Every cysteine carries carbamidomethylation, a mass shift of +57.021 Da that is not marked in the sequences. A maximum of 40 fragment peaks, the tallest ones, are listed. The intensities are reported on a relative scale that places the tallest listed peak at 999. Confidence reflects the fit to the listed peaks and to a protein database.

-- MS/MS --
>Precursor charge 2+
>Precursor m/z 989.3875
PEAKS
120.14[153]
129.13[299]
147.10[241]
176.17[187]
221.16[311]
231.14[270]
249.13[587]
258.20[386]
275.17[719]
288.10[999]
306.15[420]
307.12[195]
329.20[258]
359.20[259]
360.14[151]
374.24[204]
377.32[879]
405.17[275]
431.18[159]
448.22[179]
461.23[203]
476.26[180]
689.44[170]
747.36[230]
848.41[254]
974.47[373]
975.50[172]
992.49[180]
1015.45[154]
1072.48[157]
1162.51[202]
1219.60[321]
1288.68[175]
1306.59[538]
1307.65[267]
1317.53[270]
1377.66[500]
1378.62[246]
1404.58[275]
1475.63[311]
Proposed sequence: FTGVASGS(+79.97)TGSTGS(+79.97)CSVGAK
Confidence in the match: 20%
Could also be: FTGVASGST(+79.97)GSTGS(+79.97)CSVGAK [10%]; FTGVASGSTGS(+79.97)TGS(+79.97)CSVGAK [10%]; FTGVASGS(+79.97)TGSTGSCS(+79.97)VGAK [10%]
Localization is not certain.
Observed mass: 1976.760 Da
Ions assigned for the first candidate: 129.13 = y1-H2O | 147.10 = y1 | 221.16 = a2 | 231.14 = b2-H2O | 249.13 = b2 | 275.17 = y3 | 288.10 = b3-H2O | 306.15 = b3 | 374.24 = y4 | 377.32 = a4 | 405.17 = b4 | 448.22 = a5 | 461.23 = y5 | 476.26 = b5 | 689.44 = b8-H3PO4 | 747.36 = y8-H3PO4 | 848.41 = y9-H3PO4 | 992.49 = y11-H3PO4 | 1072.48 = y11-H2O | 1162.51 = a13 | 1317.53 = y14-H3PO4 | 1404.58 = y15-H3PO4 | 1475.63 = y16-H3PO4

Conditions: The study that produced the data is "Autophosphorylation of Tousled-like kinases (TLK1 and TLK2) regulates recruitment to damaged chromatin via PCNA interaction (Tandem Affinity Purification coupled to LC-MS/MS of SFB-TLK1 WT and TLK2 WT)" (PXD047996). Species sampled: Homo sapiens. Sample details: strain: HEK293T; material: cell lysate, soluble fraction; genotype: overexpression of SFB-tagged TLK1 wild type; treatment: bait SFB-TLK1; time: 24 hours after transfection; medium: DMEM with 10% fetal bovine serum; extract: tandem affinity purification (streptavidin, S-protein). Tandem mass spectra were obtained on Orbitrap Fusion. Fragment m/z values are accurate only to about 0.5.